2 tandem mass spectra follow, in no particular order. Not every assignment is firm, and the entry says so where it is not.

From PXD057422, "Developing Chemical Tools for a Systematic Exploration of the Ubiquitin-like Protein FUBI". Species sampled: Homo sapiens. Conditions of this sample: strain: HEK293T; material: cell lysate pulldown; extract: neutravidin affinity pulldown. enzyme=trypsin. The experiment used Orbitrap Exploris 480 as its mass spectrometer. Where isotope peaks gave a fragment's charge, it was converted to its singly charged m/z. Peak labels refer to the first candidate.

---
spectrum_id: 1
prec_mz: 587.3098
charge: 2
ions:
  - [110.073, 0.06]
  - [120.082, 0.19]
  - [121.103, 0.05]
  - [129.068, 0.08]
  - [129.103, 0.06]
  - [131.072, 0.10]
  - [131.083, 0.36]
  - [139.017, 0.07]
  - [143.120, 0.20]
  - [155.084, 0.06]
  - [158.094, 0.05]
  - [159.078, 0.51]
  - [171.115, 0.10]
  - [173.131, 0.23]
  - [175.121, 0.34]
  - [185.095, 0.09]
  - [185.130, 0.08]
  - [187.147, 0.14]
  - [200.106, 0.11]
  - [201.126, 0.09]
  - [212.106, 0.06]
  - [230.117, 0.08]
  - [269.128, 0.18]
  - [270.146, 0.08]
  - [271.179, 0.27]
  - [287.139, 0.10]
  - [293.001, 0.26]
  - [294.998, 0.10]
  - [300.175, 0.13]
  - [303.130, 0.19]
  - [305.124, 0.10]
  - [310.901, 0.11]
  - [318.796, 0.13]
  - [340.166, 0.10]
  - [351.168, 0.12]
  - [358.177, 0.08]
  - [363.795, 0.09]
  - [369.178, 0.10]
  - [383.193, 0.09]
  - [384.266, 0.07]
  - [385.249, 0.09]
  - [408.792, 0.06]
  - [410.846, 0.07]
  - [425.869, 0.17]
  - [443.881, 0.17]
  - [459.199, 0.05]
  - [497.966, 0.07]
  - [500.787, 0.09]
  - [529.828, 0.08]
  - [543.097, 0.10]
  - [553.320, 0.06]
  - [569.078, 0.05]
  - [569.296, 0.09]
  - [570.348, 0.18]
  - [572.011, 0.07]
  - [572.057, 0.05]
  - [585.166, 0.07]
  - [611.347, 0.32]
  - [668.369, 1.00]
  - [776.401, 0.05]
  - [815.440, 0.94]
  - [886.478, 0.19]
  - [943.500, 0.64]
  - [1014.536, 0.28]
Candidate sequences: no peptide assigned

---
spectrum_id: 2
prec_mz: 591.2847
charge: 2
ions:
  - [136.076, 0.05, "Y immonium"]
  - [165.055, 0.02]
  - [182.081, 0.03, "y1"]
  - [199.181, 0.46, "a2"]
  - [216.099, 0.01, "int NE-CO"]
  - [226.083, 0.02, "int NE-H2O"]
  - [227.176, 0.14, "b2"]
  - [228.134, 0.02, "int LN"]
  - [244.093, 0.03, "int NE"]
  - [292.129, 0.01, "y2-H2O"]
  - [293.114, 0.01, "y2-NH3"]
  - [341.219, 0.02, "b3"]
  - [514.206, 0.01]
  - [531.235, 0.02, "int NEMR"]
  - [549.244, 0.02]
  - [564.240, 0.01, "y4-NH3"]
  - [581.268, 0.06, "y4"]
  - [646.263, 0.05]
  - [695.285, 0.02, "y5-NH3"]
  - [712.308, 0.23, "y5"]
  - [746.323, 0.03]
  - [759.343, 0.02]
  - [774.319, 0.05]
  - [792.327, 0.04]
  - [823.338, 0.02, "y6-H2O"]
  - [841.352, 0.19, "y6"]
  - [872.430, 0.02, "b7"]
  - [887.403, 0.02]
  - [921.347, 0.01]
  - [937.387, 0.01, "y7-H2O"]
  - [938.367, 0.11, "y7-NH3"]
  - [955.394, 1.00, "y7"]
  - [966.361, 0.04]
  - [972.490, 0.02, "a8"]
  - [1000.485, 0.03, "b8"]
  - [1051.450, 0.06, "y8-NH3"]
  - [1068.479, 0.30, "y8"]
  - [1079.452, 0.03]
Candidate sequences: {"ILNEMRDQY": 0.99}
Modifications: none
Precursor error: +0.2 ppm